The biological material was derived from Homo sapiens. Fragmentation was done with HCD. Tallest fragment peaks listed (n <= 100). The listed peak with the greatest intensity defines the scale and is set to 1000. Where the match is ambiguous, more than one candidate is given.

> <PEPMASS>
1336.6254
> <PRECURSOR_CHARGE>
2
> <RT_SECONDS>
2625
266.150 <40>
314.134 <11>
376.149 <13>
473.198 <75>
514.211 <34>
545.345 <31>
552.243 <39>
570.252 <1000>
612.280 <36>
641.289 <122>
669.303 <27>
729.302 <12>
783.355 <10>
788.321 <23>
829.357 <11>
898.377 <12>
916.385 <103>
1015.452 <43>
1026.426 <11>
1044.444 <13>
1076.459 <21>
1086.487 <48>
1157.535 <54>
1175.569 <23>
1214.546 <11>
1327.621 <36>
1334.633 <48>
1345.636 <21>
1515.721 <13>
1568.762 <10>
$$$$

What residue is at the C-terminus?
It is aspartate (D).

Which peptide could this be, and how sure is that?
DLSPSEAESQLGLSTAAVGAM(+15.99)APPAGGGD (confident)

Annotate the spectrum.
y5+: 376.149
y6+: 473.198
y7+: 570.252
y8+: 641.289
y9+: 788.321
y12+: 1015.452
y13+: 1086.487
b8+: 829.357
b9+: 916.385
b10+: 1044.444
b11+: 1157.535
b12+: 1214.546
b13+: 1327.621
b15+: 1515.721
y7-H2O+: 552.243
b9-H2O+: 898.377
b10-H2O+: 1026.426
b16-H2O+: 1568.762
APP internal: 266.150
PSE internal: 314.134
PSEAE internal: 514.211